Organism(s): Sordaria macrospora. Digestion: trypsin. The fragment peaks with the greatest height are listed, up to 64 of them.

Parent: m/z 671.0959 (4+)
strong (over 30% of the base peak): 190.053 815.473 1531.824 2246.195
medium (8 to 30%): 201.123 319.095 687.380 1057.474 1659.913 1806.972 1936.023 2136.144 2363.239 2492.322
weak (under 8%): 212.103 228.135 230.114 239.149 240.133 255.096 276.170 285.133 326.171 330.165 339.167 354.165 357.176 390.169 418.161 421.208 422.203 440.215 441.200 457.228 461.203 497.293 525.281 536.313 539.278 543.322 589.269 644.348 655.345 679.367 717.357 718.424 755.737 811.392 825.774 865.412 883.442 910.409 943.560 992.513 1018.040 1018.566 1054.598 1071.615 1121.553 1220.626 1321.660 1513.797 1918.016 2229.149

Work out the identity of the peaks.
815.473,y8
1531.824,y14
190.053,b1
2246.195,y20-18
2136.144,y19
1936.023,y17
2492.322,y22
319.095,b2
201.123,int TV
1659.913,y15
1806.972,y16
2363.239,y21
717.357,int PFTDQK
1918.016,y17-18
718.424,y7
255.096,b2-64
1071.615,y10
276.170,int FK
418.161,b3
543.322,y5-17
1513.797,y14-18
339.167,int EVQ-18
536.313,y10^2+
1054.598,y10-17
228.135,int VQ
943.560,y9
461.203,int PFTD
390.169,a3
212.103,int QT-18
644.348,y12^2+
1018.040,y18^2+
230.114,int QT
330.165,int TVE
354.165,b3-64
357.176,int EVQ

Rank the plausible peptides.
(ac)-M(ox)EVQTVEFKPFTDQKPGTSGLRK (0.99)

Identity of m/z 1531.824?
m/z 1531.824, ion y14, the last 14 residues (PFTDQKPGTSGLRK), charge 1+.

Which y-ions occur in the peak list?
y7, y8, y9, y10, y12, y14, y15, y16, y17, y18, y19, y21 and y22.